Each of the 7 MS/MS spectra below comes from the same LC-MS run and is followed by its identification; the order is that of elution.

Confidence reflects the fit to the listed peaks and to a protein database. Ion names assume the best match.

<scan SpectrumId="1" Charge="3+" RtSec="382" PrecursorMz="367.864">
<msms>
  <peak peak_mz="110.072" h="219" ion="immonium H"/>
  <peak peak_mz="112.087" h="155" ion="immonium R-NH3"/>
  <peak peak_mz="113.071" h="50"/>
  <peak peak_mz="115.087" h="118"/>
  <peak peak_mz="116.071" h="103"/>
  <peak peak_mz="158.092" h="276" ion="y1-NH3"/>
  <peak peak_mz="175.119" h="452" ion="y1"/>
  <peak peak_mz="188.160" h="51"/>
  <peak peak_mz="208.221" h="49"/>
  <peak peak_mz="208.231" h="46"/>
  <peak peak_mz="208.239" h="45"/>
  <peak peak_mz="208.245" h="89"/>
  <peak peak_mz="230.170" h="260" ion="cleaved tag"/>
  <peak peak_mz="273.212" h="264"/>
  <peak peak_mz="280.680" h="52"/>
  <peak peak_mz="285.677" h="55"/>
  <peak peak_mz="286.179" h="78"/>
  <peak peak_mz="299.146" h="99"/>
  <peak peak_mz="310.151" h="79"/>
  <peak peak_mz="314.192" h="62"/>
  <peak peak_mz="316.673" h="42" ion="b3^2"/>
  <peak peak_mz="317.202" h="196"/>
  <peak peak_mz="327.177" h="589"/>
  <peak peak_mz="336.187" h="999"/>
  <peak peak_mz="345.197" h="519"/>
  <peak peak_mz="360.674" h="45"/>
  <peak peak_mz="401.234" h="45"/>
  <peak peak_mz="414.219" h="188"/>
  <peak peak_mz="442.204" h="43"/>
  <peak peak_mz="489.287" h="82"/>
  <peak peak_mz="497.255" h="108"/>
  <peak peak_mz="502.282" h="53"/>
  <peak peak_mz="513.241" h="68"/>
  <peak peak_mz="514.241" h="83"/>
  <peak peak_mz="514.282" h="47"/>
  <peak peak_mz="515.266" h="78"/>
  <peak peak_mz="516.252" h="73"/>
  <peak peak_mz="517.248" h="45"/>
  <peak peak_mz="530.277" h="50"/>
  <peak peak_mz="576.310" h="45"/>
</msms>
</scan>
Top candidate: (tmt)-RMDASHR
How sure: 0.85
Share of listed intensity explained: 23% | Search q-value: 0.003 | Source protein: Aldehyde dehydrogenase, mitochondrial (ALDH2, P05091) | Neutral mass: 1100.570 Da

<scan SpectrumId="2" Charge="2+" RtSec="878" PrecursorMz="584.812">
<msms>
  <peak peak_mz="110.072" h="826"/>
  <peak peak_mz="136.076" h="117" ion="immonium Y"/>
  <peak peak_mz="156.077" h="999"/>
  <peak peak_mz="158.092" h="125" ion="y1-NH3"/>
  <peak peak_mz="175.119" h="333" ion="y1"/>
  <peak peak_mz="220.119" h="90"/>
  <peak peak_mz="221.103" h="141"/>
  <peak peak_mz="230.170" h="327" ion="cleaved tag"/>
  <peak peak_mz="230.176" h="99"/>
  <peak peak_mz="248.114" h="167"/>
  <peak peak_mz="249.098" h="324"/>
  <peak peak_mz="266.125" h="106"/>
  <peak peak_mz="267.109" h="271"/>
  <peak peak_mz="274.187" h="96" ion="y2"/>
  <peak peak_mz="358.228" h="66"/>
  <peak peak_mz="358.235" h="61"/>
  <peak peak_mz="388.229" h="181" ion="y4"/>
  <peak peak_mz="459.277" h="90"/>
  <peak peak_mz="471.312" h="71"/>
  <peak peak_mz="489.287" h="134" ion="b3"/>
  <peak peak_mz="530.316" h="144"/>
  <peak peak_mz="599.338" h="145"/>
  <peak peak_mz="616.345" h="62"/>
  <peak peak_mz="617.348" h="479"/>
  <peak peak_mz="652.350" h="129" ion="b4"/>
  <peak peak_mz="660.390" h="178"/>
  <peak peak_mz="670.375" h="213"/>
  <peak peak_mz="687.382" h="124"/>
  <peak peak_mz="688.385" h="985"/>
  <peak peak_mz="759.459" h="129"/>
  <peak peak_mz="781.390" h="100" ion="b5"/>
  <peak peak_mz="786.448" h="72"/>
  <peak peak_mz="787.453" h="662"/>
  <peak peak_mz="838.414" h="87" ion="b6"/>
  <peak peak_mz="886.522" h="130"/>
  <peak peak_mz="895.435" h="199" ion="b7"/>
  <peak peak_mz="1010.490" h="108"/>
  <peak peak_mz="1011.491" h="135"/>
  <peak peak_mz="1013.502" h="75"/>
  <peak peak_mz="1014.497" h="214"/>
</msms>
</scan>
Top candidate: (tmt)-GTTYEGGVR
How sure: 0.99
Share of listed intensity explained: 20% | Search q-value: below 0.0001 | Source protein: Arylsulfatase A (ARSA, P15289) | Neutral mass: 1167.609 Da

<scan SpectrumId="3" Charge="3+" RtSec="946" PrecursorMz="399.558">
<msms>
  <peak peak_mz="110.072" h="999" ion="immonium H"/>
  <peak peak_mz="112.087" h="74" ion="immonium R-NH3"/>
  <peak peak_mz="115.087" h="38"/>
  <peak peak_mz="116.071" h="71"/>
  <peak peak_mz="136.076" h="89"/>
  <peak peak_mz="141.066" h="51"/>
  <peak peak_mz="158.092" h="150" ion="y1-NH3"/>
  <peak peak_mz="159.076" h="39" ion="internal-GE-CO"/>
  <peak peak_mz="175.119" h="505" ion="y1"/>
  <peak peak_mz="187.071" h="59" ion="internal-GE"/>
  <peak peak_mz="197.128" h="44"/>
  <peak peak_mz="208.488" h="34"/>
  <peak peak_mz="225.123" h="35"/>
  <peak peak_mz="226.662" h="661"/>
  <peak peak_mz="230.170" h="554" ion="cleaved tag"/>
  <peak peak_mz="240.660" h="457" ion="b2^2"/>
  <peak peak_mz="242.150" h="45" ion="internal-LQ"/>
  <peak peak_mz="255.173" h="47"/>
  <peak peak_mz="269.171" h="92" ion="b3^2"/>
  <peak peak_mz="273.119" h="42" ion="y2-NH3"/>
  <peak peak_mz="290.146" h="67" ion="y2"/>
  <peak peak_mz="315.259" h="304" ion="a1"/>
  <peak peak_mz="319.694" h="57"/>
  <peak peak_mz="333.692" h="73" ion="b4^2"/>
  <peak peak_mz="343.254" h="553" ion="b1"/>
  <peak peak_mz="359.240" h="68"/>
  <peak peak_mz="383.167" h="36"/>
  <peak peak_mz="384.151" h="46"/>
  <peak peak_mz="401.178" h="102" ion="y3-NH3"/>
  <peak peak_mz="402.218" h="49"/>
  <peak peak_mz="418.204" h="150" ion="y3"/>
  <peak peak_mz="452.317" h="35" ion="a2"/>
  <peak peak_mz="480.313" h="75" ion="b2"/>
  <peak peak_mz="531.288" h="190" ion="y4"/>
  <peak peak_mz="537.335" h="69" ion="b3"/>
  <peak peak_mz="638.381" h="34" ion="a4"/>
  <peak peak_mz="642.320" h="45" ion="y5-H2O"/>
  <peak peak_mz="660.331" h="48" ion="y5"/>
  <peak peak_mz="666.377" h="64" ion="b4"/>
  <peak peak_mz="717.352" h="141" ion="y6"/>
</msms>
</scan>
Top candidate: (tmt)-LHGELQDR
How sure: 0.99
Share of listed intensity explained: 79% | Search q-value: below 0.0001 | Source protein: Nucleolar RNA helicase 2 (DDX21, Q9NR30) | Neutral mass: 1195.652 Da

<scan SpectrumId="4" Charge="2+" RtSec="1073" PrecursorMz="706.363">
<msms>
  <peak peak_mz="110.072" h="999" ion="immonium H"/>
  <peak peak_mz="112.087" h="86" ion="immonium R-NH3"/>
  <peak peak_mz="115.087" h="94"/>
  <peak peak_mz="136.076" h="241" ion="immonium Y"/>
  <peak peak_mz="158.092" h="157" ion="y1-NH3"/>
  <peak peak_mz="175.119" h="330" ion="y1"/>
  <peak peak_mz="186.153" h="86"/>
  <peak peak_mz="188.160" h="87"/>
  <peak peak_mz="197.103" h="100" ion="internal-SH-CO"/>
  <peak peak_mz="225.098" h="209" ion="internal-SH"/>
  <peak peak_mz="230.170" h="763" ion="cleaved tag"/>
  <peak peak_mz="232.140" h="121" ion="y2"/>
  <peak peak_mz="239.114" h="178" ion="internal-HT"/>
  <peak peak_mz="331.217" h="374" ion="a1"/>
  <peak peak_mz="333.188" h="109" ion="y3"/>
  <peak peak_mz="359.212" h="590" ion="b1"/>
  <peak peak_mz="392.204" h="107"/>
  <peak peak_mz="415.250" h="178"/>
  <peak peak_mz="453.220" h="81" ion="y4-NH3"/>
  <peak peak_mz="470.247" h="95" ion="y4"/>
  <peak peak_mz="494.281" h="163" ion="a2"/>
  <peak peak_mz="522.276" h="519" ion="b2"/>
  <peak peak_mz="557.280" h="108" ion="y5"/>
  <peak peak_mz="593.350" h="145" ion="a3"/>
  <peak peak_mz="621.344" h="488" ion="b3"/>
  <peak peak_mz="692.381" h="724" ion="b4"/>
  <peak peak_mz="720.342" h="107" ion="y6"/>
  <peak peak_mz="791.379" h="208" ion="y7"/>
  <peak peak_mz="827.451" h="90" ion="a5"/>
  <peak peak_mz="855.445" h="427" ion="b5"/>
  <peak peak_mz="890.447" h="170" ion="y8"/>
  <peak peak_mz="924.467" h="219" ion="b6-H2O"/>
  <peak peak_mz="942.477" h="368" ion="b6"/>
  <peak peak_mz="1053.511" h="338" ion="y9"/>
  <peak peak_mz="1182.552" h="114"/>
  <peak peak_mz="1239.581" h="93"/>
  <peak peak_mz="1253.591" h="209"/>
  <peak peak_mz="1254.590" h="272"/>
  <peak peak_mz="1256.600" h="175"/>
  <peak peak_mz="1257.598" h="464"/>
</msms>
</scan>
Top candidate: (tmt)-EYVAYSHTGR
How sure: 0.99
Share of listed intensity explained: 82% | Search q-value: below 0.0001 | Source protein: Endoplasmic reticulum-Golgi intermediate compartment protein 1 (ERGIC1, Q969X5) | Neutral mass: 1410.711 Da

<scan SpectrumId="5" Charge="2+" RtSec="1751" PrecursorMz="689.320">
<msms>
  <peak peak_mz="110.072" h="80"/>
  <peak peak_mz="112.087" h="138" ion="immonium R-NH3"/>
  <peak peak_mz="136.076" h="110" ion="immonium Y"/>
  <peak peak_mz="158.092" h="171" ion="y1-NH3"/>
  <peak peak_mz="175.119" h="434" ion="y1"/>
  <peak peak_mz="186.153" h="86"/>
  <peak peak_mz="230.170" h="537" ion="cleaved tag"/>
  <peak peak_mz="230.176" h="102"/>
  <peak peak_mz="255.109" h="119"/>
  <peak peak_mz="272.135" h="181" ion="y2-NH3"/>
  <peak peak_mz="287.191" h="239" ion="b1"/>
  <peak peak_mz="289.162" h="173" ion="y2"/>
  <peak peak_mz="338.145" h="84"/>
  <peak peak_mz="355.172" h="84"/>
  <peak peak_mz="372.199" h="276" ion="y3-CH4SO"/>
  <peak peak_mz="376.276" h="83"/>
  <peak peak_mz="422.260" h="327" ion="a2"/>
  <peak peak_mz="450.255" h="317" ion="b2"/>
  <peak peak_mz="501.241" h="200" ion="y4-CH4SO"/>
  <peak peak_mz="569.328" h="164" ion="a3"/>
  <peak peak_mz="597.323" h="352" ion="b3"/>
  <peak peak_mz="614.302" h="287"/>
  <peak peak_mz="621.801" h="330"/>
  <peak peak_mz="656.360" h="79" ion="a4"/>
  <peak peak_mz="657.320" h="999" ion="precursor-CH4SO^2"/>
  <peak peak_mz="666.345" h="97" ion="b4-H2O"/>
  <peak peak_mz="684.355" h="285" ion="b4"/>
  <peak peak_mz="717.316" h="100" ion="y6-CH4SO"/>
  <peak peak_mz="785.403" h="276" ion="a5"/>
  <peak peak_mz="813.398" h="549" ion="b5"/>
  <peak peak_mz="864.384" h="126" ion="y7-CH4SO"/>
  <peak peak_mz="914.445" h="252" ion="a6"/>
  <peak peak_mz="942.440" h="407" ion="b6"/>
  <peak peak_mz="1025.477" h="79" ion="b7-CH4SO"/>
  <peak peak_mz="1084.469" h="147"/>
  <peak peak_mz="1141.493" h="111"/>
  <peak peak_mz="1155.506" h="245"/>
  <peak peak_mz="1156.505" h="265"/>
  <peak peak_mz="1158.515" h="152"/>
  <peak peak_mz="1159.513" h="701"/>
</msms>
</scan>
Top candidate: (tmt)-GYFSEEM(ox)NR
How sure: 0.99
Share of listed intensity explained: 70% | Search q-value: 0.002 | Source protein: Plectin (PLEC, Q15149) | Neutral mass: 1376.625 Da

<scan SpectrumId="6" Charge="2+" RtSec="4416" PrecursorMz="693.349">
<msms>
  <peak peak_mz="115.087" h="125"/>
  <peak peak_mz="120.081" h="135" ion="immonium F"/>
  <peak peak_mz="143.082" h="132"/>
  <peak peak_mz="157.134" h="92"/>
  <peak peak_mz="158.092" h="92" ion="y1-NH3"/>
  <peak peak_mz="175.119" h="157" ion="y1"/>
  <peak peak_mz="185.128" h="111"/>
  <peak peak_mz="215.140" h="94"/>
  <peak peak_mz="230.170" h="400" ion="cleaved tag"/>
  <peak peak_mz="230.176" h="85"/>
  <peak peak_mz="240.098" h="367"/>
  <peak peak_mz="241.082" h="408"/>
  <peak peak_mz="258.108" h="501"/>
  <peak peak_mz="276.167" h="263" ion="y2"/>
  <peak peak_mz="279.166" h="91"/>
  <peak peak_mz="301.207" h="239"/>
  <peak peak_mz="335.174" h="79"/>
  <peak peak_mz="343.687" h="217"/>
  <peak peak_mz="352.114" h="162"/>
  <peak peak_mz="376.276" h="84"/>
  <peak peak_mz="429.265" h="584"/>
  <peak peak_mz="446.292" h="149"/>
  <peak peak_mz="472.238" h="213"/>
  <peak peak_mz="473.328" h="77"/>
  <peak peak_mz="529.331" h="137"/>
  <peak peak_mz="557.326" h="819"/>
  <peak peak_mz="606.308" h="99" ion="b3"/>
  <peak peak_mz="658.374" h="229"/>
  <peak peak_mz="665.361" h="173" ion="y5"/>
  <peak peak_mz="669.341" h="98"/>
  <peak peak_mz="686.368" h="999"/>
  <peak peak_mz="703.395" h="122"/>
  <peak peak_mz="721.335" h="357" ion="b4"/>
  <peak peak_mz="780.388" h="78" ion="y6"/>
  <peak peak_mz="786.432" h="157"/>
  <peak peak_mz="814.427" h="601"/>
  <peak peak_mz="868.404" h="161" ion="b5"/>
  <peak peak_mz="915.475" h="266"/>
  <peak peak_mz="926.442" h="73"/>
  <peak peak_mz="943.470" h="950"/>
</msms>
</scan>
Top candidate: (tmt)-FNDDFIETR
How sure: 0.90
Share of listed intensity explained: 19% | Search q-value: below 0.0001 | Source protein: Sorting nexin-7 (SNX7, Q9UNH6) | Neutral mass: 1384.683 Da

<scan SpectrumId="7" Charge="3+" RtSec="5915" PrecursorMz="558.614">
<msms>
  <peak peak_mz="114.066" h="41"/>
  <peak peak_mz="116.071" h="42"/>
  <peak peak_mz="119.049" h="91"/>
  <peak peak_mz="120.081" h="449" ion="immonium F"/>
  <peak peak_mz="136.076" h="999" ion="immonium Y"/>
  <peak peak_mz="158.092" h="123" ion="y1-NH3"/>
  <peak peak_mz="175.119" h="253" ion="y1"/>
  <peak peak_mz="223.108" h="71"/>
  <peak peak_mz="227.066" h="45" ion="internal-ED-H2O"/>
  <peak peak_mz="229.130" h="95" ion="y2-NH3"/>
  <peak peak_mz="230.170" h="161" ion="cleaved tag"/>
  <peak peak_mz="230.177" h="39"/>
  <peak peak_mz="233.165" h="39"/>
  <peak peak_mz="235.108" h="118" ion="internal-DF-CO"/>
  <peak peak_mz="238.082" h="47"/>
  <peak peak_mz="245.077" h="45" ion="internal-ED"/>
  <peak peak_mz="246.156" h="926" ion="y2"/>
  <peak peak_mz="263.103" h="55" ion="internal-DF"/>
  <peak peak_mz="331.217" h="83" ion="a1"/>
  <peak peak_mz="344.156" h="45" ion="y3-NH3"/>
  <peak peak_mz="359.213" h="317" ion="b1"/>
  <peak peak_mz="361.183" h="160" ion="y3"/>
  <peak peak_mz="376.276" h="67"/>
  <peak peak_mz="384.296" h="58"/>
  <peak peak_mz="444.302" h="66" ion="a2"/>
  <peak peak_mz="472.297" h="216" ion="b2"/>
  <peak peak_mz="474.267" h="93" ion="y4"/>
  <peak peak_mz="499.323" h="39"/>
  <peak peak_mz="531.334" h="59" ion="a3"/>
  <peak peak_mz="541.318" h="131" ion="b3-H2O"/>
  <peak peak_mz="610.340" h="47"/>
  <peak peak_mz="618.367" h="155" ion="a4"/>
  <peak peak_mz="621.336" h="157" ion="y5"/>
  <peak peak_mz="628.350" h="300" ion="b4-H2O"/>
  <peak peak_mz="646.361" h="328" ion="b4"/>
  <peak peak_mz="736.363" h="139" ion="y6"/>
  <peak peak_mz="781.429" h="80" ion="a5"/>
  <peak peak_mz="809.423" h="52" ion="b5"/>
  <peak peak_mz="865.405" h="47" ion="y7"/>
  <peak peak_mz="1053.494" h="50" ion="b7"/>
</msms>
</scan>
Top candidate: (tmt)-ELSSYEDFLDAR
How sure: 0.99
Share of listed intensity explained: 91% | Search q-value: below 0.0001 | Source protein: Leucyl-cystinyl aminopeptidase (LNPEP, Q9UIQ6) | Neutral mass: 1672.820 Da

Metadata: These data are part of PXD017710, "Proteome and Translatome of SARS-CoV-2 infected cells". The sample was prepared from Homo sapiens. Experimental condition: run type: fraction series; material: cells; fraction: 2. The digesting enzyme was trypsin. Acquired on Q Exactive HF with HCD.